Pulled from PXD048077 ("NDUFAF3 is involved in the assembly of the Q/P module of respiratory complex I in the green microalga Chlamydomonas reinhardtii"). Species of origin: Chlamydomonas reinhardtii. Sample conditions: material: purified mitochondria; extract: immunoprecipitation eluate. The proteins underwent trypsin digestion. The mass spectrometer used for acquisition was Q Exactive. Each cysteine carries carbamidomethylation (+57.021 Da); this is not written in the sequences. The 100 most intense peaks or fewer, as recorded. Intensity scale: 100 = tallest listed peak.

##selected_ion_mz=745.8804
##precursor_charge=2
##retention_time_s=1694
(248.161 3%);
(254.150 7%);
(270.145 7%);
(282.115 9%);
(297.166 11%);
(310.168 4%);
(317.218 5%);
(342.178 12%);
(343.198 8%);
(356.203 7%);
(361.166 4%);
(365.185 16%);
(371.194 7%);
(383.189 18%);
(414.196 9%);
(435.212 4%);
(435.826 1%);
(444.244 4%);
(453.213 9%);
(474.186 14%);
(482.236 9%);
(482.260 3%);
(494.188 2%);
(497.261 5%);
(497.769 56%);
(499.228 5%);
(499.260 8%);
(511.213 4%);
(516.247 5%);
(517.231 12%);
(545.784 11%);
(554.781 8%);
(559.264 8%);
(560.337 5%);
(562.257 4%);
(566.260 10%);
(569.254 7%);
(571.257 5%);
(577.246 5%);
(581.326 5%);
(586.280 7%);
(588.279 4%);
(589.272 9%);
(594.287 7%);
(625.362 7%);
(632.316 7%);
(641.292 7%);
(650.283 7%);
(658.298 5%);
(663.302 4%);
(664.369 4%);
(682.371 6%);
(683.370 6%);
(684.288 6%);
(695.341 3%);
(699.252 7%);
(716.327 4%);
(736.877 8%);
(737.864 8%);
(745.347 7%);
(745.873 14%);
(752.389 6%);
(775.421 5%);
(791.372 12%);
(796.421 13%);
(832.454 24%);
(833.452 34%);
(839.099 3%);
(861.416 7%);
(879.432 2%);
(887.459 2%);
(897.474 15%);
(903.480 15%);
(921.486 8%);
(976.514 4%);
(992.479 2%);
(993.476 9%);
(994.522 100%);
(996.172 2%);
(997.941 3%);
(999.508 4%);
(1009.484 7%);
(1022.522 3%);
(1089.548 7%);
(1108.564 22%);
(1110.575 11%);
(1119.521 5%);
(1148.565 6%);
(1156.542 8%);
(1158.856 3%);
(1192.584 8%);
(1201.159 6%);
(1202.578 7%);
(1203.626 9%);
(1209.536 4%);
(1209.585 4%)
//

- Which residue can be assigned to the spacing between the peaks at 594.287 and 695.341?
  Observed 101.054, residue mass 101.048, matched to threonine (T).

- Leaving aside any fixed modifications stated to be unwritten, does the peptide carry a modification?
  Yes, it is modified: cyclisation to pyroglutamate on the N-terminus.

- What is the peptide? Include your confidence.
  [-17.0265]-QAVTNPTNTVYATK
Estimated probability: 0.99

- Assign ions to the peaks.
  248.161 (y2), 254.150 (a3), 365.185 (b4-18), 383.189 (b4), 414.196 (internal-TNPT), 482.260 (y4), 497.769 (y9^2), 545.784 (y10-18^2), 554.781 (y10^2), 581.326 (y5), 594.287 (b6), 664.369 (y6-18), 682.371 (y6), 695.341 (b7), 736.877 (parent-18^2), 745.873 (parent^2), 791.372 (b8-18), 796.421 (y7), 897.474 (y8), 976.514 (y9-18), 992.479 (b10-17), 994.522 (y9), 1009.484 (b10), 1108.564 (y10), 1192.584 (y11-17)
Another precursor seems to contribute: TDALDAAGNTTAAIGK (2+, m/z 745.38): 317.218 (y3), 560.337 (y6), 832.454 (y9), 1089.548 (y12)